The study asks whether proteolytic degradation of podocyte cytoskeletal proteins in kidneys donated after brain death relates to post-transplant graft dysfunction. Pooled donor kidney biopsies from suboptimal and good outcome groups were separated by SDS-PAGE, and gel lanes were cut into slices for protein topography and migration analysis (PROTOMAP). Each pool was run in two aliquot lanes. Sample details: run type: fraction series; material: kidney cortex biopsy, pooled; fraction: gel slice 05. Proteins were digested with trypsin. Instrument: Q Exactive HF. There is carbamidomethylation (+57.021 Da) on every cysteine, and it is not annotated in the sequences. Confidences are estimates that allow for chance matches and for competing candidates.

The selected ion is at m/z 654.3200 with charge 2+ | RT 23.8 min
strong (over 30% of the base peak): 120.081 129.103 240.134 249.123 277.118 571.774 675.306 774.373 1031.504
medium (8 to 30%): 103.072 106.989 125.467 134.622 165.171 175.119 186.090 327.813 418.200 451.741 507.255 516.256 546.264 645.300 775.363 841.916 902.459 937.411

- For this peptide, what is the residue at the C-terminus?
  R, that is, arginine.

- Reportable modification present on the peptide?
  No, none to report.

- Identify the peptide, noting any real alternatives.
  FEEKVEQGGER [highly likely, 90%]

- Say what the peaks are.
  175.12 is y1, 418.20 is y4, 546.26 is y5, 675.31 is y6, 774.37 is y7, 902.46 is y8, 451.74 is y8 2+, 1031.50 is y9, 516.26 is y9 2+, 277.12 is b2, 507.26 is y9-H2O 2+, 571.77 is y10-H2O 2+, 249.12 is a2, 645.30 is precursor-H2O 2+, 120.08 is imm. F

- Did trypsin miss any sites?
  The number of missed sites is 1: after K4.

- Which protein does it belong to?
  Electrogenic sodium bicarbonate cotransporter 1 (SLC4A4, Q9Y6R1), residues 134 to 144.